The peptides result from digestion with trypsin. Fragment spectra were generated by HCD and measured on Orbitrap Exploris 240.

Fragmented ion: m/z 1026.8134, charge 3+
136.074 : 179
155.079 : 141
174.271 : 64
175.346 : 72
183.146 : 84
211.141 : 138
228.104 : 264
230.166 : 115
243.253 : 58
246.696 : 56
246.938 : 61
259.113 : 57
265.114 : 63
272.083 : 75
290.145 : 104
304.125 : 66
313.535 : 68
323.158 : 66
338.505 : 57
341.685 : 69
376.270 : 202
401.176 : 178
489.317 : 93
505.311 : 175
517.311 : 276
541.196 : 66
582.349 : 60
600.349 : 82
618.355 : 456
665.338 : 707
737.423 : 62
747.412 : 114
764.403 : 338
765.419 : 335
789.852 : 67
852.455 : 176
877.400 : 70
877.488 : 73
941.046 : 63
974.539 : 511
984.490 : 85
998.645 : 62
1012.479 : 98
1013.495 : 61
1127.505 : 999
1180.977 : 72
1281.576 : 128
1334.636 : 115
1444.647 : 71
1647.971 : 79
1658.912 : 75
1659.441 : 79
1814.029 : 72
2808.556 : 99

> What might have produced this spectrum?
- (+229.16)-STVTFSC(+57.02)DPGYTLSDDEPLVC(+57.02)EK(+229.16) | almost certain, 99%

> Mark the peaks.
b(8) = 1127.505 | y(3) = 665.338 | y(6) = 974.539 | b(4) = 618.355 | y(4) = 764.403 | b(5) = 765.419 | b(3) = 517.311 | y(1) = 376.270 | imm(Y) = 136.074 | b(6) = 852.455 | y(2) = 505.311 | internal-PG = 155.079 | internal-PL = 211.141 | b(10) = 1281.576 | intact tag = 230.166 | b(5)-H2O = 747.412 | b(7) = 1012.479 | a(3) = 489.317 | a(7) = 984.490 | internal-PL-CO = 183.146 | b(4)-H2O = 600.349 | y(5) = 877.488 | b(11) = 1444.647 | internal-YT = 265.114 | a(5) = 737.423